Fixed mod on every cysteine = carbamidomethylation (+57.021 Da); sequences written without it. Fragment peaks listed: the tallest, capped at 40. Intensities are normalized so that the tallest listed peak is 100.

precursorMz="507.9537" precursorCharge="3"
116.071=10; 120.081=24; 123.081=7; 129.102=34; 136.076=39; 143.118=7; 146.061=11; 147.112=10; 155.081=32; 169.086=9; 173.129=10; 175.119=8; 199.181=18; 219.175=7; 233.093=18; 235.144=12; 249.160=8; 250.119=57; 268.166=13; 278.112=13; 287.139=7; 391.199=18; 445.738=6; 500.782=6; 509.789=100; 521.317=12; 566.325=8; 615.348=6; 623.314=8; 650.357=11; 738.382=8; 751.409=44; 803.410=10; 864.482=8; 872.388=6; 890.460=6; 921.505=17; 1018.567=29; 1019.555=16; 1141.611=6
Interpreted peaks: y(1) = 147.112, y(4) = 521.317, y(5) = 650.357, y(6) = 751.409, y(7) = 864.482, y(8) = 921.505, y(9) = 1018.567, y(9) 2+ = 509.789, y(10) 2+ = 566.325, b(2) = 278.112, b(3) = 391.199, y(1)-H2O = 129.102, y(9)-H2O 2+ = 500.782, a(2) = 250.119, int PG = 155.081, int IPG = 268.166, Imm-F = 120.081, Imm-Y = 136.076
What it could be:
1. NYLIPGITEAFRK: 0.99
Theoretical neutral mass: 1520.8351 Da
Precursor error: +2.7 ppm
Share of listed intensity explained: 70%
Bonds covered: 9 of 12
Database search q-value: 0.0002
Protein's organism: Anaerostipes caccae
Neutral mass: 1520.839 Da
Order not fixed by the main ion series: N1-Y2, A10-R12

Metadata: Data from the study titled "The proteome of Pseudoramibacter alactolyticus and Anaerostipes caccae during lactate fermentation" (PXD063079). The study's record names Anaerostipes caccae and Pseudoramibacter alactolyticus. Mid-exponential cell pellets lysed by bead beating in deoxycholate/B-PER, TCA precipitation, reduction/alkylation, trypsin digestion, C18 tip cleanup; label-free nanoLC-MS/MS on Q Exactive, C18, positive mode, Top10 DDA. For digestion, trypsin was used. Mass spectrometer: Q Exactive. Fragmentation method: HCD.